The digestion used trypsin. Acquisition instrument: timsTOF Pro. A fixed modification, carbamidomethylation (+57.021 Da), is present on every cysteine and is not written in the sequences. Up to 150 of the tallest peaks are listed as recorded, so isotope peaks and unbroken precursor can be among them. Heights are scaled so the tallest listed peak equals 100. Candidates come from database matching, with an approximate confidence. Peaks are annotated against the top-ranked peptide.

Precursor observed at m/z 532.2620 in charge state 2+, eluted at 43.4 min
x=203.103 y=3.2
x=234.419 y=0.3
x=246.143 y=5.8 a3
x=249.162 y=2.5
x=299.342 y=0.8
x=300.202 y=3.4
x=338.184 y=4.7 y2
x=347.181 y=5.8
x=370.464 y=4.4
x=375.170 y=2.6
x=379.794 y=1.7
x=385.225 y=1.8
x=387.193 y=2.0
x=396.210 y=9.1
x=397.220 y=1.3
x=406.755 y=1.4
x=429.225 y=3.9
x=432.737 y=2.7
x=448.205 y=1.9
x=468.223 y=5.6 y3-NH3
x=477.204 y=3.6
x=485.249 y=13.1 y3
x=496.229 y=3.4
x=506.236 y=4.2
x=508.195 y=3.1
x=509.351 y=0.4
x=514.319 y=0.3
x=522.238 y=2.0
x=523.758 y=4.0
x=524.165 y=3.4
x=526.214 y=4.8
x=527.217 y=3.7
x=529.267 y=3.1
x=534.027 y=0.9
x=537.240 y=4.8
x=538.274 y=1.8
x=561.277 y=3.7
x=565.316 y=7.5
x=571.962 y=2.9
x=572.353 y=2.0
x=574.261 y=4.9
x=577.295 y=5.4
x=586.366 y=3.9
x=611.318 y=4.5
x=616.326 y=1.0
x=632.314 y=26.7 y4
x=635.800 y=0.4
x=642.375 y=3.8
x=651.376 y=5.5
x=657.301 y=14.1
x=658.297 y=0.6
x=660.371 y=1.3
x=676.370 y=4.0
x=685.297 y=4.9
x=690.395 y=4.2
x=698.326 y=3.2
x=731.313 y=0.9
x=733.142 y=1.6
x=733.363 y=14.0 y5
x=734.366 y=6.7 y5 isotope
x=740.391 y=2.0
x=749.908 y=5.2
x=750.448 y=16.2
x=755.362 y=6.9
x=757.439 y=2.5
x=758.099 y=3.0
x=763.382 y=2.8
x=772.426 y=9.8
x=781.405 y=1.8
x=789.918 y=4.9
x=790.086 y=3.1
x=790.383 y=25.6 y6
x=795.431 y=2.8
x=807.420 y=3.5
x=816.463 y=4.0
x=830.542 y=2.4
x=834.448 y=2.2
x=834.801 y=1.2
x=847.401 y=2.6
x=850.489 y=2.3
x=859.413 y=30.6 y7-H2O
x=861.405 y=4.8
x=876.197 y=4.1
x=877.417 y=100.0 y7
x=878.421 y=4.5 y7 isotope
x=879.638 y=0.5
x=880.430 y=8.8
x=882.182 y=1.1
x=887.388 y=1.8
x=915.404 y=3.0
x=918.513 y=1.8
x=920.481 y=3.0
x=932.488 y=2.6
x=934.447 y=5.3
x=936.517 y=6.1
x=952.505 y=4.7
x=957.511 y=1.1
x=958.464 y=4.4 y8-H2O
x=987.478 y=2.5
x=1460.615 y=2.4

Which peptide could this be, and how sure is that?
SVSGTFFYR - 99%